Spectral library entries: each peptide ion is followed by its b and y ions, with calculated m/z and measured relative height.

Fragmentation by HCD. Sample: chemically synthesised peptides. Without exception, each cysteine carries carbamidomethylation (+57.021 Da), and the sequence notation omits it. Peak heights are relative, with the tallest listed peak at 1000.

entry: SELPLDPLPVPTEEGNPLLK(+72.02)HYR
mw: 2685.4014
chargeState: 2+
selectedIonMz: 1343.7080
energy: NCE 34
productMz: [175.119,217.082,330.166,338.182,427.219,475.241,540.303,655.330,675.357,752.383,764.891,788.441,813.418,865.467,911.478,968.020,998.578,1169.643,1298.685,1427.728,1528.775,1625.828,1724.897,1821.949]
int: [162,291,178,192,220,332,115,62,238,48,44,76,486,81,155,42,340,234,197,77,56,1000,52,652]
label: ["y1","b2","b3","y2","b4","y3","b5","b6","y4","b7","y12^2+","y5","y13^2+","b8","y15^2+","y16^2+","y7","y9","y10","y11","y12","y13","y14","y15"]

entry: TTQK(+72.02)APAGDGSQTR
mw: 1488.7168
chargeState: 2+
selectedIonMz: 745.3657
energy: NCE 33
productMz: [175.119,276.167,331.161,444.712,531.277,548.279,602.314,663.306,720.327,791.364,888.417,959.454,1159.570,1287.629]
int: [75,13,28,41,102,151,38,20,65,53,1000,401,119,17]
label: ["y1","y2","b3","y9^2+","b4","y5","b5","y6","y7","y8","y9","y10","y11","y12"]

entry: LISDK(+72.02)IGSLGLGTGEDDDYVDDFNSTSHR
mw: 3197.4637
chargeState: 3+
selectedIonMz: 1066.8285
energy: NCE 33
productMz: [175.119,227.175,312.178,314.207,400.232,429.234,500.258,539.731,587.290,629.350,701.333,848.401,963.428,1078.455,1100.457,1177.523,1229.026,1340.587,1455.614]
int: [865,550,170,356,185,394,169,131,491,394,342,716,807,1000,238,606,139,358,279]
label: ["y1","b2","y2","b3","b7^2+","b4","y4","y9^2+","y5","b5","y6","y7","y8","y9","y20^2+","y10","y23^2+","y11","y12"]

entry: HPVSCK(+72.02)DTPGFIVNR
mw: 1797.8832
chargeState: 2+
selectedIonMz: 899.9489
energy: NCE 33
productMz: [175.119,235.119,289.162,334.187,388.230,501.314,648.383,802.457,812.893,903.505,1018.532,1218.648]
int: [241,1000,94,131,99,74,29,450,36,663,287,142]
label: ["y1","b2","y2","b3","y3","y4","y5","y7","b14^2+","y8","y9","y10"]

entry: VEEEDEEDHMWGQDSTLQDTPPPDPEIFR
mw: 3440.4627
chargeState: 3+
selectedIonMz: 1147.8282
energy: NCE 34
productMz: [175.119,229.118,485.753,534.280,661.367,873.446,970.499,1067.552,1168.600,1243.442,1283.627,1429.521]
int: [229,199,324,242,1000,146,290,709,80,94,103,133]
label: ["y1","b2","y8^2+","y9^2+","y5","y7","y8","y9","y10","b10","y11","b11"]

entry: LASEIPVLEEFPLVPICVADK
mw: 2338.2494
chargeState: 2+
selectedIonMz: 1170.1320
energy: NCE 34
productMz: [185.128,401.203,592.276,802.413,901.481,1111.618,1258.686,1516.772,1825.977]
int: [144,306,159,1000,123,555,135,112,182]
label: ["b2","b4","y5","y7","y8","y10","y11","y13","y16"]